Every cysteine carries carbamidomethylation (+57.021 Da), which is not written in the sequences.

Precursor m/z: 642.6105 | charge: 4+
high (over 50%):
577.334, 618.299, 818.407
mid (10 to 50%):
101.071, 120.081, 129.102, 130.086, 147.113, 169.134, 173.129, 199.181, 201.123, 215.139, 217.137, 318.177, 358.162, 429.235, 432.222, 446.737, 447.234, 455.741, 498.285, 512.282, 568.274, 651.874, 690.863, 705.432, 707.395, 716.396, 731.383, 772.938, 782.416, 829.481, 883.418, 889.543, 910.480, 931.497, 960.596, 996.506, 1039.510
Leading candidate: EKRPEAAQLLEDVQAALKPFSVK 0.99
Molecular formula: C115H191N31O35
Monoisotopic mass: 2566.4119 Da
Precursor mass error: +0.4 ppm
Bonds covered: 11 of 22
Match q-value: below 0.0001
From protein: Cysteine--tRNA ligase, cytoplasmic (CARS1, P49589)
Residues: 117-139
Taxon: Homo sapiens
Neutral mass: 2566.413 Da
Assigned peaks: 101.071 = Imm-Q | 120.081 = Imm-F | 129.102 = y(1)-H2O | 130.086 = y(1)-NH3 | 147.113 = y(1) | 358.162 = LED internal | 446.737 = b(8)-H2O^2+ | 447.234 = b(8)-H2O^2+ isotope | 455.741 = b(8)^2+ | 512.282 = b(9)^2+ | 577.334 = y(5) | 651.874 = y(12)^2+ | 690.863 = b(12)^2+ | 705.432 = y(6) | 707.395 = y(13)-H2O^2+ | 716.396 = y(13)^2+ | 731.383 = b(13)-H2O^2+ | 772.938 = y(14)^2+ | 782.416 = b(7) | 829.481 = y(15)^2+ | 889.543 = y(8) | 910.480 = b(8) | 960.596 = y(9)
Probably co-isolated: VTIDPENNLISIWNNGK [z=3] - 201.123 = b(2) | 318.177 = y(3) | 429.235 = b(4) | 432.222 = y(4) | 618.299 = y(5) | 883.418 = b(8) | 931.497 = y(8) | 996.506 = b(9)

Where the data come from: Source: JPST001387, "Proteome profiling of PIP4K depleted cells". The biological material was derived from Homo sapiens. Recorded for this sample: strain: U2OS; material: cells. enzyme=trypsin. Tandem mass spectra were obtained on Q Exactive.